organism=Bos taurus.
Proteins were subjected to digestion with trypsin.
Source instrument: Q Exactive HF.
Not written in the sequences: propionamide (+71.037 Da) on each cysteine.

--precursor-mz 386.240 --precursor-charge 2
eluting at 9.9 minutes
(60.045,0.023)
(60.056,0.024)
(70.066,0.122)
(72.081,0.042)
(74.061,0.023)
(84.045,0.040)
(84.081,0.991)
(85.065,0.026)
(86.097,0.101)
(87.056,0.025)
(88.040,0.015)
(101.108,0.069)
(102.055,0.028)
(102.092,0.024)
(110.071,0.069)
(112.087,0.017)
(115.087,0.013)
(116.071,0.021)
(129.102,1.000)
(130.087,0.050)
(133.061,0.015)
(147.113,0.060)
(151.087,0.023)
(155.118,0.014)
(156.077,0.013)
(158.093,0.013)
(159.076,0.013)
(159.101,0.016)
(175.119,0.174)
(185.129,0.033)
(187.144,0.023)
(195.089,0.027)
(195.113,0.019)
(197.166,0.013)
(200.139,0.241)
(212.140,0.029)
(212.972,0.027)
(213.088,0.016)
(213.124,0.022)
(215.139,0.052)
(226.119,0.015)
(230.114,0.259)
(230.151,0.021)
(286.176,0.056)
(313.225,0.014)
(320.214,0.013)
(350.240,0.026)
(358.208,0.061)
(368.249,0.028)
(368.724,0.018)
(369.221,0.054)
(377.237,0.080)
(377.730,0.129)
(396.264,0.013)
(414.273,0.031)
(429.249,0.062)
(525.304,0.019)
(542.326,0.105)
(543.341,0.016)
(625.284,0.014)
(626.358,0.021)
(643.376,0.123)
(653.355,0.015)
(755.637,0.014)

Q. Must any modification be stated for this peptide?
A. No reportable modification.

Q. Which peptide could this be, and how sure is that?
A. KTLAKPN
P(correct): 99%

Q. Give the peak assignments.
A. 133.061 (y1), 230.114 (y2), 358.208 (y3), 429.249 (y4), 542.326 (y5), 643.376 (y6), 230.151 (b2), 414.273 (b4), 320.214 (b6++), 213.088 (y2-NH3), 525.304 (y5-NH3), 626.358 (y6-NH3), 212.140 (b2-H2O), 213.124 (b2-NH3), 396.264 (b4-H2O), 101.108 (a1), 377.237 (precursor-H2O++), 377.730 (precursor-NH3++), 286.176 (internal TLA), 313.225 (internal LAK), 70.066 (imm(P)), 74.061 (imm(T)), 84.081 (imm(K-NH3)), 86.097 (imm(L/I)), 87.056 (imm(N))

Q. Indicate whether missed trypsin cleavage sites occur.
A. 1 (after K1).

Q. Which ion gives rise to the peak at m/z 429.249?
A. The m/z 429.249 peak is y4, meaning the last 4 residues (AKPN), charge 1+.

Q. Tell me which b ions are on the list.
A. b2, b4 and b6.

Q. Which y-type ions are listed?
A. y1, y2, y3, y4, y5 and y6.